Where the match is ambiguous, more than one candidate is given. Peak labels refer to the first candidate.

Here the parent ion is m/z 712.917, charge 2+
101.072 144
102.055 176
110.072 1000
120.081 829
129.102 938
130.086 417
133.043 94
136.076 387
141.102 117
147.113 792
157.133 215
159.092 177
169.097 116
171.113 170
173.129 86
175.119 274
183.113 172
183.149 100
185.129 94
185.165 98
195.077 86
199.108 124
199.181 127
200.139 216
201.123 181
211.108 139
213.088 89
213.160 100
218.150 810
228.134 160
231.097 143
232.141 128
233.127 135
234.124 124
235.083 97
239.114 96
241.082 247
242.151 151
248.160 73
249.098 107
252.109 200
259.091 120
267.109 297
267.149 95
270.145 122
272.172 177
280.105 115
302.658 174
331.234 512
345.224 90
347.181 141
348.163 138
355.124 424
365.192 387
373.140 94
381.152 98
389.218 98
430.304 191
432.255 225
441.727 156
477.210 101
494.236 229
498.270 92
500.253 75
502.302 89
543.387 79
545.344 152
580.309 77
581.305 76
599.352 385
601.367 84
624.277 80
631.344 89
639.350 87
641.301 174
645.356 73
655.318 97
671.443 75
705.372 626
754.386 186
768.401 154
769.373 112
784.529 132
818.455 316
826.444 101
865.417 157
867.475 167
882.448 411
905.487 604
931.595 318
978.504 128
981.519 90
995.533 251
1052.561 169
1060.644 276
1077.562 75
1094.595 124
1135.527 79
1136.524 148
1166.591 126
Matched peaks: H immonium (110.072), y1-H2O (129.102), F immonium (120.081), y2 (218.150), y1 (147.113), y3 (331.234), y1-NH3 (130.086), b7 (882.448), b3 (365.192), y10++ (599.352), y8 (931.595), internal HE (267.109), y9 (1060.644), b8 (995.533), b4 (494.236), a2 (200.139), internal LA-CO (157.133), internal NH (252.109), y4 (430.304), b6 (754.386), y2-NH3 (201.123), E immonium (102.055), b5 (641.301), b2 (228.134), b7-NH3 (865.417), b7++ (441.727), internal LQ (242.151), Q immonium (101.072), b3-H2O (347.181), b2-NH3 (211.108), b3-NH3 (348.163), y7 (784.529), b8-NH3 (978.504), b9 (1094.595), internal HE-H2O (249.098), b4-NH3 (477.210), internal LV (213.160), internal LV-CO (185.165), internal FLQ (389.218), internal NHE (381.152), internal HE-CO (239.114), internal LA (185.129), b8++ (498.270), b11-NH3++ (631.344), internal FLQL (502.302), b5-NH3 (624.277), y5 (543.387), b9-NH3 (1077.562), y6 (671.443)
Ranked matches: {"INHEFLQLVLAK": 0.99}
Elemental formula: C67H109N17O17
Intensity explained: 60%
Bonds covered: 10 of 11
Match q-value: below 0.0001

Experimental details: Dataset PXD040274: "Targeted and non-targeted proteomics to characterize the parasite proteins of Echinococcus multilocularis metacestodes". Organism(s): Echinococcus multilocularis. Sample details: material: metacestode vesicle tissue; method: nanoLC C18, Q Exactive, data-dependent label-free. The protein sample was treated with trypsin for digestion. The experiment used HCD for fragmentation.